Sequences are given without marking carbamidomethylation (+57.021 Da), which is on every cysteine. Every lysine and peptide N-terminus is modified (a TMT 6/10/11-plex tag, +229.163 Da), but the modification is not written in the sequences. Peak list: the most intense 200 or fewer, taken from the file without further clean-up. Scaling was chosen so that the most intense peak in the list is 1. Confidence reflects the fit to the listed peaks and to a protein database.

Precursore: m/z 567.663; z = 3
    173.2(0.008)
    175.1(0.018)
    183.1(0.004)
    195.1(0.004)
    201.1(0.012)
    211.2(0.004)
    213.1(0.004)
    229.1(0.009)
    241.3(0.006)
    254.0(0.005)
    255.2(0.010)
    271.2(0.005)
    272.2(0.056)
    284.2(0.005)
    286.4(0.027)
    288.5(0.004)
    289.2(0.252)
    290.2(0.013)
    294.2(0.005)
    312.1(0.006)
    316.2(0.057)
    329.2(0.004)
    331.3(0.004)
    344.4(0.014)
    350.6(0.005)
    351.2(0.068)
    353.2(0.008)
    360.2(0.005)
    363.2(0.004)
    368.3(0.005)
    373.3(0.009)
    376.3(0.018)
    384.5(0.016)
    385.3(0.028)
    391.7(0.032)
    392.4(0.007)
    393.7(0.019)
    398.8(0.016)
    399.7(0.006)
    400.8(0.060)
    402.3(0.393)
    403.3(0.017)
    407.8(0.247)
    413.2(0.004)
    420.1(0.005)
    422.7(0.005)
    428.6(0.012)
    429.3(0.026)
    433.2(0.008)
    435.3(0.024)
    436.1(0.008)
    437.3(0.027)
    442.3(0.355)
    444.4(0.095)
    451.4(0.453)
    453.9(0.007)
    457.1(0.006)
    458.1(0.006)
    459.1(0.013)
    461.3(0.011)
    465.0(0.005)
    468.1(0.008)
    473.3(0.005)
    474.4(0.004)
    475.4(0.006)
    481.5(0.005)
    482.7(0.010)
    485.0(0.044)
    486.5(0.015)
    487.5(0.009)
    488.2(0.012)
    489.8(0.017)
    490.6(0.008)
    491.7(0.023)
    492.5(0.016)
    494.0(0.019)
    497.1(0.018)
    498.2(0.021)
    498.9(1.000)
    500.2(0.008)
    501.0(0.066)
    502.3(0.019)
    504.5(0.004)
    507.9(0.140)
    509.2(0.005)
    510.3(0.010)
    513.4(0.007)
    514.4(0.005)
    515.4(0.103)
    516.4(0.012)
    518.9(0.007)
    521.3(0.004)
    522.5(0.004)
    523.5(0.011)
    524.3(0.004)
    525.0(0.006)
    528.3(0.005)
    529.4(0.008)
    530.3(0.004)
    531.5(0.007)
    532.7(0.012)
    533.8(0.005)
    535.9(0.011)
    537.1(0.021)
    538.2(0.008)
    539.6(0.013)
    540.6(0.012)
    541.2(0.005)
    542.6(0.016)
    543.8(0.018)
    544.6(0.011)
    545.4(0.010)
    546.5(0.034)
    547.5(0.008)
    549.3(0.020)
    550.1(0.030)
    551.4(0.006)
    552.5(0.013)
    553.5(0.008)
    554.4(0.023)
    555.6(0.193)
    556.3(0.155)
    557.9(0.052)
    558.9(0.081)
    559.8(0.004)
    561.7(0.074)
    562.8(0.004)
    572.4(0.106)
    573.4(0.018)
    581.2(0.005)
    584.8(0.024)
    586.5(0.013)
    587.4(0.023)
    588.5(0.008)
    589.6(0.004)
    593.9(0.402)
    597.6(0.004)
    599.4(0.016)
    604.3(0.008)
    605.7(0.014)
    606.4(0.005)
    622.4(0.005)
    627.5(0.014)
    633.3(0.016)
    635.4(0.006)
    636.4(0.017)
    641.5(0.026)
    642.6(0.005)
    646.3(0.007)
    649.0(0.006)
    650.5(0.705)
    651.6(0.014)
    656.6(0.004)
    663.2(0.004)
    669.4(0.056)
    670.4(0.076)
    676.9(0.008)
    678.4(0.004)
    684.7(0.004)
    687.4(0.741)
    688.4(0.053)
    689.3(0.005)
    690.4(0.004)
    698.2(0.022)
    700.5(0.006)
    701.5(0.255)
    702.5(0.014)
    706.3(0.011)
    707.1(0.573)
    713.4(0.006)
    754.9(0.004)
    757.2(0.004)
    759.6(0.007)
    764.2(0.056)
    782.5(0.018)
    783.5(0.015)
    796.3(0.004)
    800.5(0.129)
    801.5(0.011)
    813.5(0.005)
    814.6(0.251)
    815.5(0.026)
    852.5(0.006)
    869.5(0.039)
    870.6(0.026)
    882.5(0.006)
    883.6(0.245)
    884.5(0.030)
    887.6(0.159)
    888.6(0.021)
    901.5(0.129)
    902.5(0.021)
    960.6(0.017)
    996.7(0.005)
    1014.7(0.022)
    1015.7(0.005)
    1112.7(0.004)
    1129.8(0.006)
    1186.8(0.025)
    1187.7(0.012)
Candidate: TLQELSIDGLLNR
Confidence: 99%
Elemental formula: C71[13C]4H130N19[15N]O24
Theoretical neutral mass: 1699.9671 Da
Explained intensity: 79%
Bonds covered: 8 of 12
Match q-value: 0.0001
Source protein: PAX3- and PAX7-binding protein 1 (PAXBP1, Q9Y5B6)
Residues: 794-806
Protein's organism: Homo sapiens
Precursor neutral mass: 1699.967 Da
Annotation: 289.2: y_2, 402.3: y_3, 515.4: y_4, 687.4: y_6, 800.5: y_7, 400.8: y_7++, 887.6: y_8, 501.0: y_9++, 701.5: b_4, 814.6: b_5, 407.8: b_5++, 901.5: b_6, 451.4: b_6++, 1014.7: b_7, 507.9: b_7++, 1186.8: b_9, 593.9: b_9++, 650.5: b_10++, 707.1: b_11++, 764.2: b_12++, 272.2: y_2-NH3, 385.3: y_3-NH3, 669.4: y_6-H2O, 670.4: y_6-NH3, 869.5: y_8-H2O, 435.3: y_8-H2O++, 883.6: b_6-H2O, 442.3: b_6-H2O++, 498.9: b_7-H2O++, 641.5: b_10-H2O++, 444.4: y_8++ or b_2, 556.3: b_8-H2O++ or y_10-H2O++, 572.4: y_5 or b_3, 403.3: y_3 isotope, 516.4: y_4 isotope, 688.4: y_6 isotope, 702.5: b_4 isotope, 801.5: y_7 isotope, 815.5: b_5 isotope, 870.6: y_8-H2O isotope, 888.6: y_8 isotope, 902.5: b_6 isotope, 1015.7: b_7 isotope, 1187.7: b_9 isotope

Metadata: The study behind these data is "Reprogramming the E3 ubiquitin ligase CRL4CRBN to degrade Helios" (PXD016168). The sample under study is from Homo sapiens. The sample: run type: fraction series; strain: Jurkat; material: cells; health: T-cell acute lymphoblastic leukemia cell line; time: 4 hours; tmt channels: vehicle (DMSO) x3, ALV1 1 µM, ALV2 1 µM; fraction: 11. The protease used was trypsin. The spectra come from Orbitrap Fusion Lumos, and fragmentation was by CID. Fragment tolerance: 0.5 m/z.